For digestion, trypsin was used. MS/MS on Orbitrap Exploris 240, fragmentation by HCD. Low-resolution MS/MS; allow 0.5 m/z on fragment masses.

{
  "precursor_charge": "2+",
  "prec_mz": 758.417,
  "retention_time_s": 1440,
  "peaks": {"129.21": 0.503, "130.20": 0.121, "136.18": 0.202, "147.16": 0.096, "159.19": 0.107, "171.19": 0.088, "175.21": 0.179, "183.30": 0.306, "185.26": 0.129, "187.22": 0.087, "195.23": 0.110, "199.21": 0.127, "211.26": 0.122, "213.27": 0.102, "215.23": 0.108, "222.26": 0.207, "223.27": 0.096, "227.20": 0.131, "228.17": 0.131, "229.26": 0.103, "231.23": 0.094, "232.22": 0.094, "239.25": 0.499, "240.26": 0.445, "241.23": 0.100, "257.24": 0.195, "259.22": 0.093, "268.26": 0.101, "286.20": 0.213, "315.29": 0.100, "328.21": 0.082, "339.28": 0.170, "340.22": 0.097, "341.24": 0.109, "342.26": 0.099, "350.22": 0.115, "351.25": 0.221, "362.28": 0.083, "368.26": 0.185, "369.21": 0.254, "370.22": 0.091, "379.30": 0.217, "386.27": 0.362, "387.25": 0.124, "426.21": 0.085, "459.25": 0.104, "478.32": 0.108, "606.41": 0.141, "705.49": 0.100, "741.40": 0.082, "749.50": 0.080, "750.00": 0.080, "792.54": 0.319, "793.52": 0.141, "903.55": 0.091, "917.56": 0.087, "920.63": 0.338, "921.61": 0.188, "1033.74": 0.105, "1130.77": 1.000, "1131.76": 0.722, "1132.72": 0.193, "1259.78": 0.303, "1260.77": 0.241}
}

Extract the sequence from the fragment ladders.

The precursor, m/z 758.417 with charge state 2+, has neutral mass 1514.819 Da.

Reading the y ions from the C-terminus, with water plus a proton (19.018) as the start:
y1 175.21: +156.19 = R
y2 232.22: +57.01 = G
y3 379.30: +147.08 = F
y4 478.32: +99.02 = V
y5 606.41: +128.09 = K/Q
y6 705.49: +99.08 = V
y7 792.54: +87.05 = S
y8 920.63: +128.09 = K/Q
y9 1033.74: +113.11 = L/I
y10 1130.77: +97.03 = P
y11 1259.78: +129.01 = E
Delta (MH+ - last y): 256.05 = tentatively K/Q + K/Q

b series read N-terminus first; origin at a proton (1.007):
b2 257.24: +256.23 = tentatively K/Q + K/Q
b3 386.27: +129.03 = E

Partial sequence: [gap 256.23]EPL(K/Q)SV(K/Q)VFGR. L stands for leucine or isoleucine, which have the same mass.

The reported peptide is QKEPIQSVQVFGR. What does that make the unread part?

The gap of 256.23 is QK, calculated 256.154.
The peptide's calculated mass is 1514.821 Da.

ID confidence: confident, 99%
Fragment matches: 175.21 y1, 215.23 y2-NH3, 232.22 y2, 239.25 b2-H2O, 257.24 b2, 362.28 y3-NH3, 368.26 b3-H2O, 369.21 b3-NH3, 370.22 b3-NH3+i, 379.30 y3, 386.27 b3, 387.25 b3+i, 478.32 y4, 606.41 y5, 705.49 y6, 749.50 parent-H2O(2+), 792.54 y7, 903.55 y8-NH3, 920.63 y8, 921.61 y8+i, 1033.74 y9, 1130.77 y10, 1131.76 y10+i, 1259.78 y11, 1260.77 y11+i